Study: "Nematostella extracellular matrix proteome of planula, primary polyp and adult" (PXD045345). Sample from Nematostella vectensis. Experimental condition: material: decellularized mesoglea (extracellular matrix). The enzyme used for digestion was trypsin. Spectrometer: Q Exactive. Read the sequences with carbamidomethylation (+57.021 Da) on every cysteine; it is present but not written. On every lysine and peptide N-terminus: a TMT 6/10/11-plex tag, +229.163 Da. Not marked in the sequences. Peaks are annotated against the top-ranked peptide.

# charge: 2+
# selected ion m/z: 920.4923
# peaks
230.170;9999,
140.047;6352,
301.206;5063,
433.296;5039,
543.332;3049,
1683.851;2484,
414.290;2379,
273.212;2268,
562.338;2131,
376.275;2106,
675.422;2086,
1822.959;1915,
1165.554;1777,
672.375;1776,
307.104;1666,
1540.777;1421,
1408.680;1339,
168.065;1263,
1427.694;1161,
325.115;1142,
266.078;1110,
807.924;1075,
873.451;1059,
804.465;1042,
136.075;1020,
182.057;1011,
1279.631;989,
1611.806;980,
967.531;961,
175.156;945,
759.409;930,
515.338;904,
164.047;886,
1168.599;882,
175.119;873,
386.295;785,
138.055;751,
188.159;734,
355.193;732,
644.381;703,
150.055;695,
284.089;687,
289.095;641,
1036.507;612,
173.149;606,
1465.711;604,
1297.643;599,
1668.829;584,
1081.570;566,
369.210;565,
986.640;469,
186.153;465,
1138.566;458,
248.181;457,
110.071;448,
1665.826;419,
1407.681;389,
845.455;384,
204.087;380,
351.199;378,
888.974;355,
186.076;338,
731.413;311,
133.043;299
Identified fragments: {"y1": 376.275, "y2": 433.296, "y3": 562.338, "y4": 675.422, "y5": 804.465, "y6": 967.531, "y7": 1081.570, "y8": 1168.599, "y9": 1297.643, "b1": 301.206, "b2": 414.290, "b3": 543.332, "b4": 672.375, "b5": 759.409, "b6": 873.451, "b7": 1036.507, "b8": 1165.554, "b10": 1407.681, "y9-H2O": 1279.631, "y10-H2O": 1408.680, "a1": 273.212, "a2": 386.295, "a3": 515.338, "a4": 644.381, "a5": 731.413, "a6": 845.455, "imm(Y)": 136.075, "whole tag": 230.170}
Putative peptide: ALEESNYELEGK
Assignment confidence: 0.99
Runners-up: none found
PTMs: only the fixed ones
Monoisotopic mass: 1838.9668 Da
Precursor error: +1.8 ppm
Matched intensity: 59%
Protein: Keratin, type I cytoskeletal 10 (KRT10, P13645)
Protein positions: 166-177
Protein's organism: Homo sapiens
Order not fixed by the main ion series: none